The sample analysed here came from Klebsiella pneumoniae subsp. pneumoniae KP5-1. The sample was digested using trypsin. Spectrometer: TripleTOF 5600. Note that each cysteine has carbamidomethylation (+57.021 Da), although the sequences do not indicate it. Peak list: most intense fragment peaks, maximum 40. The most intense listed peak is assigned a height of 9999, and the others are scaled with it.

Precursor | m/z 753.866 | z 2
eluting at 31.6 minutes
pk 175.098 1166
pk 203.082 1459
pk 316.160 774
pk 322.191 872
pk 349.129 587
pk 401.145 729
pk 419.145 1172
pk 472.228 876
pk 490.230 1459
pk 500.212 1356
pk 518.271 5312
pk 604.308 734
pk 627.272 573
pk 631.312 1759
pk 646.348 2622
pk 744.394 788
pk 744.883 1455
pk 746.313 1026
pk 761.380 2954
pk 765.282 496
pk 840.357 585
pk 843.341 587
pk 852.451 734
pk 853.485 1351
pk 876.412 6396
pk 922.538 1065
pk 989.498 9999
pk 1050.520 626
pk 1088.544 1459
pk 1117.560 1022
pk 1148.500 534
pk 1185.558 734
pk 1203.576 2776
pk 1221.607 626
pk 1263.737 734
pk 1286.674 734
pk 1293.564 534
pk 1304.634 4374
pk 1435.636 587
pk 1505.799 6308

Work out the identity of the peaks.
322.191: y2 | 646.348: y5 | 761.380: y6 | 876.412: y7 | 989.498: y8 | 1088.544: y9 | 1203.576: y10 | 1304.634: y11 | 1435.636: y12 | 203.082: b2 | 419.145: b4 | 631.312: b6 | 746.313: b7 | 1185.558: b11 | 744.394: y6-NH3 | 1286.674: y11-H2O | 401.145: b4-H2O | 500.212: b5-H2O | 843.341: b8-H2O | 744.883: parent-H2O²⁺

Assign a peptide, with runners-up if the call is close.
AMTDVLDDQPVFR (prob. 90%)

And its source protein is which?
Alpha-acetolactate decarboxylase (budA, A0A927HXL4), residues 160 to 172 (shared; other genes: 2).